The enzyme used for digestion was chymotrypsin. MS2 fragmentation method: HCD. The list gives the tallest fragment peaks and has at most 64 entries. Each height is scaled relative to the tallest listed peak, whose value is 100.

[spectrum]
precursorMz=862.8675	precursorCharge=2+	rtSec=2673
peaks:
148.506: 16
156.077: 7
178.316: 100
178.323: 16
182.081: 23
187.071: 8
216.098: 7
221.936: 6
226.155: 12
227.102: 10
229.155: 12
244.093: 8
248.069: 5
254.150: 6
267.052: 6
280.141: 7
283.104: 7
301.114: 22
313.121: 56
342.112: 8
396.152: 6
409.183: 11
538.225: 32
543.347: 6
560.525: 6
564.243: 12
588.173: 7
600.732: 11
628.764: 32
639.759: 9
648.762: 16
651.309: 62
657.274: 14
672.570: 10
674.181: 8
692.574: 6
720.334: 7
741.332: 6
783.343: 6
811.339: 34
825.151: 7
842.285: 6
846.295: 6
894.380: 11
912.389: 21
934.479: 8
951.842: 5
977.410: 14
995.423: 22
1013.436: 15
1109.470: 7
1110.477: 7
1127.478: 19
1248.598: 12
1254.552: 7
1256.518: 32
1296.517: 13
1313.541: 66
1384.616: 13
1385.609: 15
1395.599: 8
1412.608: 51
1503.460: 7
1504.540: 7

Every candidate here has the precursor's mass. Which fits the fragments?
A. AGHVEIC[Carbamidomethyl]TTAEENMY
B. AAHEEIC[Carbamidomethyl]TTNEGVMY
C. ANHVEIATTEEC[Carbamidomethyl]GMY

B. Looking at matched b and y ions, we get 3 for A, 16 for B and 3 for C.

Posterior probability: 0.99
Assigned peaks: 182.081 -> y1; 187.071 -> int. EG; 216.098 -> int. TN; 244.093 -> int. NE; 280.141 -> b3; 283.104 -> int. NEG-H2O; 301.114 -> int. NEG; 313.121 -> y2; 396.152 -> int. HEE; 409.183 -> b4; 538.225 -> b5; 564.243 -> b10++; 628.764 -> b11++; 648.762 -> b12-NH3++; 651.309 -> b6; 657.274 -> b12++; 783.343 -> a7; 811.339 -> b7; 894.380 -> b8-H2O; 912.389 -> b8; 995.423 -> b9-H2O; 1013.436 -> b9; 1109.470 -> b10-H2O; 1110.477 -> b10-H2O isotope; 1127.478 -> b10; 1256.518 -> b11; 1296.517 -> b12-NH3; 1313.541 -> b12; 1384.616 -> a13; 1385.609 -> a13 isotope; 1412.608 -> b13